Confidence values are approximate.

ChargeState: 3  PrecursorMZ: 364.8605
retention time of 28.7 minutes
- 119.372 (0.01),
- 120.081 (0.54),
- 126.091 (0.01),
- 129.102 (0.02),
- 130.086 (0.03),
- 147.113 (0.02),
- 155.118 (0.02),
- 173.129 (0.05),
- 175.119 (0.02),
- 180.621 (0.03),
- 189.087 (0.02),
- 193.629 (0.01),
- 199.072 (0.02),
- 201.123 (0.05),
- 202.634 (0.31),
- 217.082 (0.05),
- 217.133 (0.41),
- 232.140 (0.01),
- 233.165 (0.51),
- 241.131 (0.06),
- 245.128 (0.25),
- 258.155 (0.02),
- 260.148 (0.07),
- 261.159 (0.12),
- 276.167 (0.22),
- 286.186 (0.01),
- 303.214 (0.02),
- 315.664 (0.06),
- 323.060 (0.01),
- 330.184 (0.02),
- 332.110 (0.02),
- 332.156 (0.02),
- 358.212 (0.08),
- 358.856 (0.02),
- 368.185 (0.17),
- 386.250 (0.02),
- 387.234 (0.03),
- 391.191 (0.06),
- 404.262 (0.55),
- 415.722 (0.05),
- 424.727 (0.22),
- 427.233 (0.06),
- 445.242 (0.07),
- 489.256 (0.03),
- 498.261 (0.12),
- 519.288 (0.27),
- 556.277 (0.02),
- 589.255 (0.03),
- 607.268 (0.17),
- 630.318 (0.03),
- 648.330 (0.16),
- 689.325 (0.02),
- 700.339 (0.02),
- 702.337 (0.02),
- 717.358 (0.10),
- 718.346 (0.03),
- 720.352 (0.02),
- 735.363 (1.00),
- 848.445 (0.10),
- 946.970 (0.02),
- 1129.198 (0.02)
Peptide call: PFLSEDTRK, 99%
Chemical formula: C48H77N13O16
Calculated monoisotopic mass: 1091.5611 Da
Precursor error: -1.3 ppm
Matched intensity: 87%
Neutral mass: 1091.560 Da
Order not shown by the fragments: none
Fragment matches: 120.081: F immonium; 129.102: y1-H2O; 130.086: y1-NH3; 147.113: y1; 173.129: internal-LS-CO; 189.087: internal-SE-CO; 193.629: y3-H2O 2+; 199.072: internal-SE-H2O; 201.123: internal-LS; 202.634: y3 2+; 217.082: internal-SE; 217.133: a2; 233.165: internal-FL-CO; 245.128: b2; 258.155: internal-TR; 260.148: y4 2+; 261.159: internal-FL; 286.186: y2-NH3; 303.214: y2; 315.664: y5-H2O 2+; 332.110: internal-SED; 358.212: b3; 358.856: prec-H2O 3+; 368.185: y6 2+; 386.250: y3-H2O; 387.234: y3-NH3; 404.262: y3; 415.722: y7-H2O 2+; 424.727: y7 2+; 427.233: b4-H2O; 445.242: b4; 489.256: y8-H2O 2+; 498.261: y8 2+; 519.288: y4; 556.277: b5-H2O; 630.318: y5-H2O; 648.330: y5; 717.358: y6-H2O; 735.363: y6; 848.445: y7

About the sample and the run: Organism(s): Homo sapiens. Digestion was done with trypsin. Peptides were fragmented with HCD.